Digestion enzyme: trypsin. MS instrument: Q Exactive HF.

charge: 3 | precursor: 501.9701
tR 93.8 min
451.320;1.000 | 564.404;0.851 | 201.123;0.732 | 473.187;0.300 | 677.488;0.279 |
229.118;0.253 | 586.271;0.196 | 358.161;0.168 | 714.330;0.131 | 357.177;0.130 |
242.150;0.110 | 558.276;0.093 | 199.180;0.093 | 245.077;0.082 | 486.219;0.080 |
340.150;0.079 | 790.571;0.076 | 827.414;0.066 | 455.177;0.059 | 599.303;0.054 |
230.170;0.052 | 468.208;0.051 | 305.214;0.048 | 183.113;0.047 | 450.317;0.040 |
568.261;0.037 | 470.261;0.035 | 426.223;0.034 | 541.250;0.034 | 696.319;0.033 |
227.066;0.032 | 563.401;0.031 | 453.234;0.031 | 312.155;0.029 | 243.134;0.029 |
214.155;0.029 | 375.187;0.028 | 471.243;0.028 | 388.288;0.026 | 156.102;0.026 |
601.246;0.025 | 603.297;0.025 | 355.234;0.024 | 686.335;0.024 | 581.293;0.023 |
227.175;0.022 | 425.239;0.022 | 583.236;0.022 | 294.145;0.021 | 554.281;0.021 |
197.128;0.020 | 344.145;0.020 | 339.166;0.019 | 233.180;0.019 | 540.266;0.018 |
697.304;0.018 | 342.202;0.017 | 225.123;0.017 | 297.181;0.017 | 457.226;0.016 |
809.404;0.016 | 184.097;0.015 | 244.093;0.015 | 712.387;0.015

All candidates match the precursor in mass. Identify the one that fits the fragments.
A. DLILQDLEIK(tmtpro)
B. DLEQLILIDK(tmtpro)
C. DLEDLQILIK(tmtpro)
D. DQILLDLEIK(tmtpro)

Choose C, DLEDLQILIK(tmtpro).

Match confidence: 99%
Explained peaks: internal IL-CO at 199.180; a2 at 201.123; internal LQ-CO at 214.155; internal LE-H2O at 225.123; internal ED-H2O at 227.066; internal IL at 227.175; b2 at 229.118; internal LQ at 242.150; internal LE at 243.134; internal ED at 245.077; tag ion at 305.214; b3-H2O at 340.150; internal LQI at 355.234; internal DLQ at 357.177; b3 at 358.161; y1 at 451.320; b4-H2O at 455.177; internal DLQI at 470.261; internal LEDL at 471.243; b4 at 473.187; internal EDLQ at 486.219; a5 at 558.276; y2 at 564.404; b5-H2O at 568.261; b5 at 586.271; y3 at 677.488; a6 at 686.335; b6-H2O at 696.319; b6-NH3 at 697.304; b6 at 714.330; y4 at 790.571; b7-H2O at 809.404; b7 at 827.414